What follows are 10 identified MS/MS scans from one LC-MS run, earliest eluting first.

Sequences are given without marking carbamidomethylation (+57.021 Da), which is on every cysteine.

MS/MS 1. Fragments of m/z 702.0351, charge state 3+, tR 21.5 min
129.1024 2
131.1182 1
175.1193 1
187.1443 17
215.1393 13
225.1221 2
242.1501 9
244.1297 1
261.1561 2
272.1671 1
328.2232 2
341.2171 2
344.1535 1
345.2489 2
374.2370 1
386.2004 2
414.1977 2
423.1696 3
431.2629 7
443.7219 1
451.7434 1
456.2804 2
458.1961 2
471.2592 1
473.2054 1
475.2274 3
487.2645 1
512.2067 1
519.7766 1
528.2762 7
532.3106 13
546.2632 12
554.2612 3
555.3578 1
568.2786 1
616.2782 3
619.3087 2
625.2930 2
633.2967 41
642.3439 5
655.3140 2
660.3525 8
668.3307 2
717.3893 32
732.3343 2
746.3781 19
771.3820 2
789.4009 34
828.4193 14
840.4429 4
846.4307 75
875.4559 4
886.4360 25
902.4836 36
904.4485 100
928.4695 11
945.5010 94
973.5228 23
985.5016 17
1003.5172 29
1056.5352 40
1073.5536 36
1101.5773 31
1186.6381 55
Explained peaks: {"175.1193": "y1 +R", "475.2274": "y4 +NGE", "546.2632": "y5 +A", "633.2967": "y6 +S", "746.3781": "y7 +I", "904.4485": "y9 +GT", "1003.5172": "y10 +V", "660.3525": "b6", "789.4009": "b7 +E", "902.4836": "b8 +I", "451.7434": "b8(2+)", "973.5228": "b9 +A", "487.2645": "b9(2+)", "1101.5773": "b10 +Q", "344.1535": "y3-NH3", "458.1961": "y4-NH3", "886.4360": "y9-H2O", "443.7219": "y9-H2O(2+)", "985.5016": "y10-H2O", "642.3439": "b6-H2O", "771.3820": "b7-H2O", "386.2004": "b7-H2O(2+)"}
Best hit: KISTTEEIAQVGTISANGER (0.99)
Another precursor seems to contribute: TILQVEGQTGLNK [z=2] - b2 215.1393, y2 261.1561, b3 328.2232, y3 374.2370, y4 431.2629, b4 456.2804, y5 532.3106, y7 717.3893, y8 846.4307, y9 945.5010, y10 1073.5536, y11 1186.6381

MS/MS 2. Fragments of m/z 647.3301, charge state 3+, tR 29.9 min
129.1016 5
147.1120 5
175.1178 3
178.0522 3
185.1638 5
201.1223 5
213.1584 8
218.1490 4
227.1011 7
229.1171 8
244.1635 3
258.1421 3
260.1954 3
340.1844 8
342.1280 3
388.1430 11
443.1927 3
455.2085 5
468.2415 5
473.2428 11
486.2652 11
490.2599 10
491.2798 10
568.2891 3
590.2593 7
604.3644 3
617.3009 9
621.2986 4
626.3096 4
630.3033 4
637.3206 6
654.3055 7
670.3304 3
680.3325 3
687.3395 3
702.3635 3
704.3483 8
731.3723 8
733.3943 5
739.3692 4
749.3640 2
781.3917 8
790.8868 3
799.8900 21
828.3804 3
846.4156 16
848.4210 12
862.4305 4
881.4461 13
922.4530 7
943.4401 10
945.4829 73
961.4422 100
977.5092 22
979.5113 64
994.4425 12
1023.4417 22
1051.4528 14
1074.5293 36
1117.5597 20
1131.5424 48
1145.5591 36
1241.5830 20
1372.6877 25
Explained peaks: {"147.1120": "y1 +K", "491.2798": "y4 +SKE", "604.3644": "y5 +I", "733.3943": "y6 +E", "848.4210": "y7 +D", "945.4829": "y8 +P", "473.2428": "y8(2+)", "1074.5293": "y9 +E", "1131.5424": "y10 +G", "630.3033": "y11(2+) +Q", "1372.6877": "y12 +L", "799.8900": "y14(2+) +PE", "229.1171": "b2 +ID", "568.2891": "b5 +LPE", "129.1016": "y1-H2O", "258.1421": "y2-H2O", "1241.5830": "y11-H2O", "621.2986": "y11-H2O(2+)", "790.8868": "y14-H2O(2+)", "201.1223": "a2", "340.1844": "internal LPE", "342.1280": "internal EPD", "455.2085": "internal DLPE", "468.2415": "internal PELQ", "654.3055": "internal PELQGE"}
Best hit: IDLPELQGEPDEISKEK (0.99)

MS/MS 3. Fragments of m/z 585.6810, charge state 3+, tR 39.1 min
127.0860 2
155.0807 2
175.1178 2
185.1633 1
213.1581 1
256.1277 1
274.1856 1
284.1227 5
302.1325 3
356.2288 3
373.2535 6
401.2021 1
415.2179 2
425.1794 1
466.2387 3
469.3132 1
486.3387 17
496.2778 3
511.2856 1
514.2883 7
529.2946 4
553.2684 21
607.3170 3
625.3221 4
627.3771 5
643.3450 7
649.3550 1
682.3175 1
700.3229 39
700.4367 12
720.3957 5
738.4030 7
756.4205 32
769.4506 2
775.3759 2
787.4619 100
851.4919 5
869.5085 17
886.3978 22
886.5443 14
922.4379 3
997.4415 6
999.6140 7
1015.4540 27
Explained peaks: {"175.1178": "y1 +R", "274.1856": "y2 +V", "373.2535": "y3 +V", "486.3387": "y4 +I", "700.4367": "y6 +DV", "787.4619": "y7 +S", "886.5443": "y8 +V", "999.6140": "y9 +I", "356.2288": "b3 +INK", "514.2883": "b5 +GT", "627.3771": "b6 +I", "756.4205": "b7 +E", "869.5085": "b8 +I", "469.3132": "y4-NH3", "769.4506": "y7-H2O", "496.2778": "b5-H2O", "738.4030": "b7-H2O", "851.4919": "b8-H2O", "185.1633": "internal IV-CO", "213.1581": "internal IV", "302.1325": "internal VSD", "401.2021": "internal GTIE", "415.2179": "internal IVSD"}
Best hit: INKGTIEIVSDVIVVR (0.99)
Another precursor seems to contribute: GPEWFSSFGR [z=2] - b2 155.0807, b3 284.1227, y4 466.2387, y5 553.2684, y8 1015.4540

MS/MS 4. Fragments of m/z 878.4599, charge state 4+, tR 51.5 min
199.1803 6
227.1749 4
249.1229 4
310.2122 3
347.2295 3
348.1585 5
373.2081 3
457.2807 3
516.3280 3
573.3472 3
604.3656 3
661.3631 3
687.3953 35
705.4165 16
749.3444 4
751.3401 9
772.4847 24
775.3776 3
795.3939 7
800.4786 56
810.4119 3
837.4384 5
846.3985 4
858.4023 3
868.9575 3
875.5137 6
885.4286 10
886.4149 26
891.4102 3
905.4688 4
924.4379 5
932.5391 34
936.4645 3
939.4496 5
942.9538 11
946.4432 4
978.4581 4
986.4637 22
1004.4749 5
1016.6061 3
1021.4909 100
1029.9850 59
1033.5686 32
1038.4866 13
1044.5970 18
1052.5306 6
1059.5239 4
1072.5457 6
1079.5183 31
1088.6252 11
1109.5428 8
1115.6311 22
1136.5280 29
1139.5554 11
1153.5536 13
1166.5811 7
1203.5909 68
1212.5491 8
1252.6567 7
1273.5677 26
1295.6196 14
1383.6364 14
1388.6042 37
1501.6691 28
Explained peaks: {"347.2295": "y3 +VTK", "604.3656": "y6 +SAV", "705.4165": "y7 +T", "875.5137": "y9 +GL", "932.5391": "y10 +G", "1088.6252": "y12 +GV", "516.3280": "b4", "573.3472": "b5 +G", "687.3953": "b6 +N", "800.4786": "b7 +L", "1044.5970": "b9 +PF", "1115.6311": "b10 +A", "1139.5554": "y22-NH3(2+)", "1072.5457": "b19-H2O(2+)", "1203.5909": "b21-NH3(2+)", "772.4847": "a7", "1016.6061": "a9", "373.2081": "internal LTSA"}
Best hit: RIFVGNLPFATTDEELKETFNGVGGLTSAVVTK (0.90)

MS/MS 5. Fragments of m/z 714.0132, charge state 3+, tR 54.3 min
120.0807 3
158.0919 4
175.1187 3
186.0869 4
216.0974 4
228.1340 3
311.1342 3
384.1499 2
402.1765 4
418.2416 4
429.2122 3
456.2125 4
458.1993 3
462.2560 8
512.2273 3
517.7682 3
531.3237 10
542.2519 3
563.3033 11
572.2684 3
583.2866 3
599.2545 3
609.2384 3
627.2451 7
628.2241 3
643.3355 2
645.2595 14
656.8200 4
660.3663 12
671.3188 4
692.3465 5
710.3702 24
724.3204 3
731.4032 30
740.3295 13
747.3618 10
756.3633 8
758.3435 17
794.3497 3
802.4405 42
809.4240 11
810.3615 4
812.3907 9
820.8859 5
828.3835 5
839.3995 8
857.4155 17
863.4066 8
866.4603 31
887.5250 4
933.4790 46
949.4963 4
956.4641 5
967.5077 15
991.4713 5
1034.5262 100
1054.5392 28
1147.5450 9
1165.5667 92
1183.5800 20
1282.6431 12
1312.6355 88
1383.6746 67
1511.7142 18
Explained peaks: {"175.1187": "y1 +R", "418.2416": "y3 +KD", "531.3237": "y4 +I", "660.3663": "y5 +E", "731.4032": "y6 +A", "802.4405": "y7 +A", "933.4790": "y8 +M", "1034.5262": "y9 +T", "517.7682": "y9(2+)", "1165.5667": "y10 +M", "583.2866": "y10(2+)", "1312.6355": "y11 +F", "656.8200": "y11(2+)", "1383.6746": "y12 +A", "692.3465": "y12(2+)", "756.3633": "y13(2+) +Q", "820.8859": "y14(2+) +E", "186.0869": "b2 +NA", "828.3835": "b8", "643.3355": "y5-NH3", "747.3618": "y13-H2O(2+)", "384.1499": "b4-NH3", "158.0919": "a2", "216.0974": "internal TN", "120.0807": "imm F"}
Best hit: NATNVEQAFMTMAAEIKDR (0.99)

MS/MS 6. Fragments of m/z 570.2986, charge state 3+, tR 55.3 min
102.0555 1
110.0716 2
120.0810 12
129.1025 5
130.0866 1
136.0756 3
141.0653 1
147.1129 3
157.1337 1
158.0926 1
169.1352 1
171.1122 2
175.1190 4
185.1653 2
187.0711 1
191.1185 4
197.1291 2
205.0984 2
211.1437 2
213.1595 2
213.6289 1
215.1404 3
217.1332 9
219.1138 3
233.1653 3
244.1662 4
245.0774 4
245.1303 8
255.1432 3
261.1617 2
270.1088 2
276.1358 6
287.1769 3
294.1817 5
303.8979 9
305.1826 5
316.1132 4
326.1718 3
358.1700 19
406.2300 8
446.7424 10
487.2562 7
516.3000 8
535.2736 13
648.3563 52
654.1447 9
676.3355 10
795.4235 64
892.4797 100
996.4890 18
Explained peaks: {"147.1129": "y1 +K", "305.1826": "y3 +SA", "406.2300": "y4 +T", "535.2736": "y5 +E", "648.3563": "y6 +L", "795.4235": "y7 +F", "892.4797": "y8 +P", "446.7424": "y8(2+)", "219.1138": "b2 +AF", "129.1025": "y1-H2O", "130.0866": "y1-NH3", "191.1185": "a2", "171.1122": "internal IG", "187.0711": "internal AD", "211.1437": "internal IP", "217.1332": "internal PF-CO", "233.1653": "internal FL-CO", "245.0774": "internal DE", "245.1303": "internal PF", "261.1617": "internal FL", "316.1132": "internal ADE", "487.2562": "internal PFLE", "102.0555": "imm E", "120.0810": "imm F"}
Best hit: AFADEIGIPFLETSAK (0.99)

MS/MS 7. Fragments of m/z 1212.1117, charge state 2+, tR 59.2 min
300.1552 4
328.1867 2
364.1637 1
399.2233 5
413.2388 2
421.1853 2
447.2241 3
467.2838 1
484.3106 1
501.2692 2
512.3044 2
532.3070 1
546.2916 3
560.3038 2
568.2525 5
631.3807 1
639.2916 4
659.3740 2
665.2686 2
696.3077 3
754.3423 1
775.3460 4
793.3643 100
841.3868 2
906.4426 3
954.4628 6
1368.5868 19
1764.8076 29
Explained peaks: {"364.1637": "y3 +CGK", "421.1853": "y4 +G", "568.2525": "y5 +F", "639.2916": "y6 +A", "696.3077": "y7 +G", "793.3643": "y8 +P", "906.4426": "y9 +I", "1368.5868": "y14", "1764.8076": "y18", "328.1867": "b3 +VLD", "399.2233": "b4 +A", "512.3044": "b5 +L", "659.3740": "b6 +F", "484.3106": "a5", "631.3807": "a6", "300.1552": "internal LDA", "413.2388": "internal LDAL", "447.2241": "internal DALF"}
Best hit: VLDALFPSVLGGTCSIPGAFGCGK (0.99)

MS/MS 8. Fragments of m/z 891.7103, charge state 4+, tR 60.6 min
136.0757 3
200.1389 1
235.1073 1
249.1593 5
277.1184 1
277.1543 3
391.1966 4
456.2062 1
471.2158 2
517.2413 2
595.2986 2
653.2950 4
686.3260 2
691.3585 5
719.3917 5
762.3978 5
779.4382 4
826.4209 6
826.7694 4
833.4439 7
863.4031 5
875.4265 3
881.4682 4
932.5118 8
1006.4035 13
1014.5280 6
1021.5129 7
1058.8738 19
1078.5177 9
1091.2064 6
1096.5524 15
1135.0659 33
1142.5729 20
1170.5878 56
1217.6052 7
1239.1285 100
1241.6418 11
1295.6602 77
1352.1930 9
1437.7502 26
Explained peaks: {"691.3585": "y6", "762.3978": "y7 +A", "833.4439": "y8 +A", "932.5118": "y9 +V", "881.4682": "y15(2+)", "1078.5177": "y18(2+) +CFS", "1135.0659": "y19(2+) +L", "1170.5878": "y20(2+) +A", "1239.1285": "y21(2+) +H", "826.4209": "y21(3+)", "1352.1930": "y23(2+) +II", "1437.7502": "y25(2+) +GN", "1096.5524": "y29(3+)", "277.1543": "b2 +LY", "391.1966": "b3 +N", "1295.6602": "b12", "249.1593": "a2", "235.1073": "internal FS", "136.0757": "imm Y"}
Best hit: LYNLDAGNIIHALCFSPNRYWLVAATQSSIR (0.90)

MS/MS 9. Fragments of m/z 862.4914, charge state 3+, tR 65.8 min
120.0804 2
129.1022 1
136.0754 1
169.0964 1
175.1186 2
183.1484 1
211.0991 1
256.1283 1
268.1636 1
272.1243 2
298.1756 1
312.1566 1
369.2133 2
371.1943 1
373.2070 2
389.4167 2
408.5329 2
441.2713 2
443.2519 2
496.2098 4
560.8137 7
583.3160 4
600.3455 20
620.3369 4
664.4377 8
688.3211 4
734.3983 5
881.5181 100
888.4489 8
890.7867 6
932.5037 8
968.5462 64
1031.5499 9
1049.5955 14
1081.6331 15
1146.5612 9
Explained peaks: {"175.1186": "y1 +R", "600.3455": "y6", "881.5181": "y9 +PAI", "968.5462": "y10 +S", "1081.6331": "y11 +L", "373.2070": "b4", "583.3160": "y6-NH3", "298.1756": "b3-H2O", "932.5037": "b9-H2O", "169.0964": "internal PA", "256.1283": "internal SPA", "272.1243": "internal AAE", "369.2133": "internal LSPA", "371.1943": "internal VAAE", "136.0754": "imm Y"}
Best hit: TTLGLTYSLVAAEALLSPAIPSVAAR (0.90)

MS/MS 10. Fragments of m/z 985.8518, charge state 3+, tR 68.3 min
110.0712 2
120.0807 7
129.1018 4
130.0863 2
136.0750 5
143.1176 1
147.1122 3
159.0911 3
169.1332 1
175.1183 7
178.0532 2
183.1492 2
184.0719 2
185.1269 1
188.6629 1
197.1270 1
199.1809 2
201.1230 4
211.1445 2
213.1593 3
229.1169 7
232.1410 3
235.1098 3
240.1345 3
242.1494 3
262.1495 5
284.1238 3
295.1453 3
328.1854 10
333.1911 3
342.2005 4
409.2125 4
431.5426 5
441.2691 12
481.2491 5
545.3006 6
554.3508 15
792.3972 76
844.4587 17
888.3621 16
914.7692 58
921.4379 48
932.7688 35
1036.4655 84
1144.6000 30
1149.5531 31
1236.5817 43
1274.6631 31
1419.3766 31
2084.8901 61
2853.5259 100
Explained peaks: {"175.1183": "y1 +R", "262.1495": "y2 +S", "792.3972": "y7", "921.4379": "y8 +E", "1036.4655": "y9 +D", "1149.5531": "y10 +L", "1236.5817": "y11 +S", "229.1169": "b2 +DL", "328.1854": "b3 +V", "441.2691": "b4 +L", "554.3508": "b5 +L", "201.1230": "a2", "185.1269": "internal AL", "213.1593": "internal LV", "120.0807": "imm F"}
Best hit: DLVLLLFETALLSSGFSLDEPNTFASR (0.90)

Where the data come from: This sample is of Polytomella sp. SAG 198.80 origin. The study asks which metabolic pathways let the non-photosynthetic green alga Polytomella sp. assimilate butyrate, a volatile fatty acid found in dark fermentation effluents. Cells were grown on acetate or butyrate at 1 gC/L, sampled in exponential phase and compared by label-free quantitative proteomics, with three biological replicates per carbon source. Conditions of this sample: strain: SAG 198.80; material: cells; medium: HAP medium with acetate (1 gC/L); time: exponential growth phase. The protease used was trypsin. Instrument used: Q Exactive HF.